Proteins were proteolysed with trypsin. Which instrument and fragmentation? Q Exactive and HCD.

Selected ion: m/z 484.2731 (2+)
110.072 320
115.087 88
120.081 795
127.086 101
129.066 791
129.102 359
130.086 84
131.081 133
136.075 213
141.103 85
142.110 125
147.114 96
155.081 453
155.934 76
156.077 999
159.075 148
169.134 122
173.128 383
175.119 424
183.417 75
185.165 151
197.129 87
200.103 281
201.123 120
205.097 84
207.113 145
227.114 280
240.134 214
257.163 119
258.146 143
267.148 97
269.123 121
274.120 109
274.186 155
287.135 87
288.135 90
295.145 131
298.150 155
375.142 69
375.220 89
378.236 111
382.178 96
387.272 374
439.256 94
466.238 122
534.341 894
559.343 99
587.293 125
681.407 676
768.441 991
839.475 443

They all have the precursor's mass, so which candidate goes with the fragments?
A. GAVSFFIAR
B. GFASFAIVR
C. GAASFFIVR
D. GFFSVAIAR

Answer: C
The number of matched b and y ions is 3 for A, 4 for B, 10 for C and 2 for D.

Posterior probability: 0.99
Explained peaks: 768.44 [y6], 534.34 [y4], 120.08 [Imm-F], 129.07 [b2], 681.41 [y5], 839.48 [y7], 175.12 [y1], 387.27 [y3], 200.10 [b3], 274.19 [y2], 159.08 [int(AS)], 131.08 [int(AS-CO)], 295.15 [int(FF)], 269.12 [b4-H2O], 257.16 [y2-NH3], 267.15 [int(FF-CO)], 382.18 [int(SFF)], 287.14 [b4]